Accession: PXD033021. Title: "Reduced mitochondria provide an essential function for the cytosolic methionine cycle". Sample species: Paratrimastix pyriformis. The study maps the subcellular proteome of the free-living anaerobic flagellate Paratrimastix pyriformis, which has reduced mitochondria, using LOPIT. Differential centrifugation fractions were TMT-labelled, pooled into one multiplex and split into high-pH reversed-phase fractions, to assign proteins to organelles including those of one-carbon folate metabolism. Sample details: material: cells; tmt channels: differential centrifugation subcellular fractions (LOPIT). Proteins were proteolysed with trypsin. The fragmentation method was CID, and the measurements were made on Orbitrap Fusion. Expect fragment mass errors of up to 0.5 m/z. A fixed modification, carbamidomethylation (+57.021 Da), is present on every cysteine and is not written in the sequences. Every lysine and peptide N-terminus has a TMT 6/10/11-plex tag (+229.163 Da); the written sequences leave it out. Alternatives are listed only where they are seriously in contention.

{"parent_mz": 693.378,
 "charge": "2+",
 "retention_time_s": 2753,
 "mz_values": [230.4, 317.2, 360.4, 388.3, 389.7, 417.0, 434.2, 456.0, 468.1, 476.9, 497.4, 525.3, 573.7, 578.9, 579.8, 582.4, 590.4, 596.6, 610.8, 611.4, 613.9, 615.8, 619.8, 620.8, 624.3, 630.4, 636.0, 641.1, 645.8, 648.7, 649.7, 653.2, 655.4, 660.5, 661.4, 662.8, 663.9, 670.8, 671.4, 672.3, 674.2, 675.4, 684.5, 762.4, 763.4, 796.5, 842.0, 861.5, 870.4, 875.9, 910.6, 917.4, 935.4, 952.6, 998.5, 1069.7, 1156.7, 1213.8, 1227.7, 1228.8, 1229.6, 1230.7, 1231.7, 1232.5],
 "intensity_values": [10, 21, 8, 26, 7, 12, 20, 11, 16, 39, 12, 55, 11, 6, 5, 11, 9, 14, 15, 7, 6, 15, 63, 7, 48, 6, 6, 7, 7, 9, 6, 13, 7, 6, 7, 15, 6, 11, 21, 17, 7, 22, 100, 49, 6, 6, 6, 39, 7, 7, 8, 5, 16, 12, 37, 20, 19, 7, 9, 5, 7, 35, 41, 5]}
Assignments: 434.2 y4; 590.4 y5 +R; 762.4 y7 +AT; 861.5 y8 +V; 998.5 y9 +H; 1069.7 y10 +A; 317.2 b1 +S; 388.3 b2 +A; 525.3 b3 +H; 624.3 b4 +V; 796.5 b6 +AT; 952.6 b7 +R; 476.9 b7(2+); 582.4 b9(2+) +PN; 610.8 b10(2+) +G; 935.4 b7-17; 497.4 a3; 684.5 p-18(2+); 763.4 y7+i
Proposed sequence: SAHVATRPNGF (prob. 99%)
Chemical formula: C58[13C]4H97N18[15N]O17
Calculated monoisotopic mass: 1384.7414 Da
Bonds covered: 8 of 10
Source protein: Single-stranded TG1-3 DNA-binding protein (PAPYR_3937, A0ABQ8UKZ5)
Taxon: Paratrimastix pyriformis
Observed mass: 1384.741 Da
Cleavage: one end was not made by the enzyme
Residues the ladder does not order: A5-T6, P8-N9